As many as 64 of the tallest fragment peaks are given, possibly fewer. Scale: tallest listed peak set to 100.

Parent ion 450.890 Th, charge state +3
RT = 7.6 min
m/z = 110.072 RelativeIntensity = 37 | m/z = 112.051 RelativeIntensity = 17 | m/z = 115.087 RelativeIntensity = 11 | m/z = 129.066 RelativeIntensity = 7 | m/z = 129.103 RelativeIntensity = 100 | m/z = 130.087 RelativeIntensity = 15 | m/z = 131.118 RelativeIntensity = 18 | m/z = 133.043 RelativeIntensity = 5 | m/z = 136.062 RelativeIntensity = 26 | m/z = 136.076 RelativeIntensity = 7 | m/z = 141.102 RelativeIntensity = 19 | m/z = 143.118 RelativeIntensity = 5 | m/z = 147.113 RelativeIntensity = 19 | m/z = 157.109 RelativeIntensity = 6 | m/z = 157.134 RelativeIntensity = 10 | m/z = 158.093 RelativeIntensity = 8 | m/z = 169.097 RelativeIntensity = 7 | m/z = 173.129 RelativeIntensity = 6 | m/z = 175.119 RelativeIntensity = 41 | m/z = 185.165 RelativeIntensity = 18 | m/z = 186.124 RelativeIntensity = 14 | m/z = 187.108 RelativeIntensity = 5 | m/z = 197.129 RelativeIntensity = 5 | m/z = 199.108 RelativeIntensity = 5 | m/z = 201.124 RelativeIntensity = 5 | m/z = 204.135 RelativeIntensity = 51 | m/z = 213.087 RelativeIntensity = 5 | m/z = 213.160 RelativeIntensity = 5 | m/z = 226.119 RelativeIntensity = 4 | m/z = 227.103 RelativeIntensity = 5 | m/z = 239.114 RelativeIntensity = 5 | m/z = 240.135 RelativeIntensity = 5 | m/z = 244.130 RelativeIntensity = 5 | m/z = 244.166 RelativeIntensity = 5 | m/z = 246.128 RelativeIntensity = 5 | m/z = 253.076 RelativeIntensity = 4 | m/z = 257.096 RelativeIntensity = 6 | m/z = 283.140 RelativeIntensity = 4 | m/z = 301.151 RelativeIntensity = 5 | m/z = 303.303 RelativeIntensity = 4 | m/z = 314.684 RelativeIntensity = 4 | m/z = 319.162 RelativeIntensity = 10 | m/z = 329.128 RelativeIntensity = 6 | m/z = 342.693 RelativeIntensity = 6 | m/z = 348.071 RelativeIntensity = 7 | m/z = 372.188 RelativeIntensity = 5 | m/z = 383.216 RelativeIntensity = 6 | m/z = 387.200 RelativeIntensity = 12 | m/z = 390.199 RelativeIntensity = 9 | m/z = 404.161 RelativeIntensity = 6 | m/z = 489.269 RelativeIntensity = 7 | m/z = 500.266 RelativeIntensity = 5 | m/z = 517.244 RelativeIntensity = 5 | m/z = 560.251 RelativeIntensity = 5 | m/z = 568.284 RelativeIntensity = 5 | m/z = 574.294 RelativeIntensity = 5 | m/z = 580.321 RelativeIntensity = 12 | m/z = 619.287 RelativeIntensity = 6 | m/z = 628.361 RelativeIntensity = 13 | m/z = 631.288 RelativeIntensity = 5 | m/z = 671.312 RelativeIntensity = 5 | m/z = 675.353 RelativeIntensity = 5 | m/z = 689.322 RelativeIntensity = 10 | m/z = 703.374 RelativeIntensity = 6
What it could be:
- LC[+57.0215]KDC[+57.0215]K[+57.0215]VADGK - 0.75
- LC[+57.0215]K[+57.0215]DC[+57.0215]KVADGK - 0.10
Species: Mus musculus
Measured neutral mass: 1349.648 Da
Peak assignments (best match): 147.113 is y1 | 204.135 is y2 | 319.162 is y3 | 390.199 is y4 | 489.269 is y5 | 619.287 is y10^2 | 517.244 is b4 | 129.103 is y1-H2O | 130.087 is y1-NH3 | 186.124 is y2-H2O | 187.108 is y2-NH3 | 301.151 is y3-H2O | 372.188 is y4-H2O | 246.128 is a2 | 404.161 is internal-C[+57.0215]KD | 560.251 is internal-DC[+57.0215]K[+57.0215]V | 133.043 is imm(C(cam))

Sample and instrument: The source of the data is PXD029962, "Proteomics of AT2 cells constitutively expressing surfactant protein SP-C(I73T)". Sample species: Mus musculus. The peptides come from proteins digested with trypsin. Measured on Q Exactive HF (HCD).